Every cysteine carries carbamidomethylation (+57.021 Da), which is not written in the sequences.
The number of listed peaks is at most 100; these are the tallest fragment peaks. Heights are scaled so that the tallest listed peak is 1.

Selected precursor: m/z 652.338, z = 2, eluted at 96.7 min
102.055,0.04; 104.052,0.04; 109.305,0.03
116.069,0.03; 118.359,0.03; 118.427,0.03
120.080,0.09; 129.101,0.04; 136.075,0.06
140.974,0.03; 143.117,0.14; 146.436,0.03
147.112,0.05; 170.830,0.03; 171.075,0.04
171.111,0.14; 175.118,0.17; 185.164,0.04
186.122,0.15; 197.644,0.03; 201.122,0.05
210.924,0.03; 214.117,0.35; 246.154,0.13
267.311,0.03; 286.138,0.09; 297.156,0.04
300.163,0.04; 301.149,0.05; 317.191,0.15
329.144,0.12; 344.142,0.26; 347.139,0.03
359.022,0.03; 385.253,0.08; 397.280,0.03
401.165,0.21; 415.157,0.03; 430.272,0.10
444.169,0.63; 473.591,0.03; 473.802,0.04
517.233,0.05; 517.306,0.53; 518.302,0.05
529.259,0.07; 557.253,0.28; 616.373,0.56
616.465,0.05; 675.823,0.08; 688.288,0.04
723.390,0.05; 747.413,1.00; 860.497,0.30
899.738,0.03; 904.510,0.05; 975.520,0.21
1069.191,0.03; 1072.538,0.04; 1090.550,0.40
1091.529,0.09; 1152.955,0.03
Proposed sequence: (+43.01)-GIDDIMVSLAAR
Estimated probability: 85%
Other possibilities: other 15%
Modifications: carbamylation on the N-terminus; Molecular formula: C54H94N16O19S; Theoretical neutral mass: 1302.6602 Da; Bonds covered: 10 of 11; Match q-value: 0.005; Species: Marchantia polymorpha; Residues whose order the peaks leave open: G1-I2
Labelled peaks: {"175.12": "y1", "246.15": "y2", "317.19": "y3", "430.27": "y4", "517.31": "y5", "616.37": "y6", "747.41": "y7", "860.50": "y8", "975.52": "y9", "1090.55": "y10", "214.12": "b2", "329.14": "b3", "444.17": "b4", "557.25": "b5", "688.29": "b6", "300.16": "y3-NH3", "1072.54": "y10-H2O", "186.12": "a2", "301.15": "a3", "529.26": "a5", "201.12": "internal SL", "344.14": "internal IDD", "104.05": "immonium M"}

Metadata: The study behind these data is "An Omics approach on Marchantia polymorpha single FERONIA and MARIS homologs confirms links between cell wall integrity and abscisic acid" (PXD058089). The specimen is from Marchantia polymorpha. Experimental condition: run type: fraction series; material: thallus with rhizoids; pooled conditions: Tak-1, Tak-2, Mpfer-1, Mpmri-1; extract: strong cation exchange fractionation; fraction: SCX fraction 5. Digested with trypsin. Instrument and fragmentation method: Q Exactive Plus, HCD.